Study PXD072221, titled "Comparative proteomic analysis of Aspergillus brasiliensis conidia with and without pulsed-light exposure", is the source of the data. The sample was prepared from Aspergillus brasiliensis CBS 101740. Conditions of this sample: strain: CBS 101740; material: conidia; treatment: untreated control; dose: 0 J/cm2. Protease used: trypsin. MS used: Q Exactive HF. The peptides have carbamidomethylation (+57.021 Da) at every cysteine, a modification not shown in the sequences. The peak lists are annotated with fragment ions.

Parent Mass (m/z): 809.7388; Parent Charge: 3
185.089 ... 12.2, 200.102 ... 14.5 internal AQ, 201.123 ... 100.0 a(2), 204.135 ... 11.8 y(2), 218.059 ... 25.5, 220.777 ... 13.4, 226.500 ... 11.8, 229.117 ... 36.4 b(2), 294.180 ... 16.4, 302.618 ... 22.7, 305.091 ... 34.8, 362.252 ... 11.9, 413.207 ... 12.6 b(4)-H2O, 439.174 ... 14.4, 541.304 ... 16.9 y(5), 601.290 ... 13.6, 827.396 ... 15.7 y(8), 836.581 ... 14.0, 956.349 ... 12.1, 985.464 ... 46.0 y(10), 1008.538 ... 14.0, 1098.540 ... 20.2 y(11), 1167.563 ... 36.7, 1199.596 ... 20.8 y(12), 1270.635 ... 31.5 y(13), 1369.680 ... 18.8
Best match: DITTGEEIAQVATISANGDTHVGK
Probability correct: 0.90
Modified residues: none
Calculated monoisotopic mass: 2426.1925 Da
Cleavages seen: 8 of 23
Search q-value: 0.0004
Observed mass: 2426.195 Da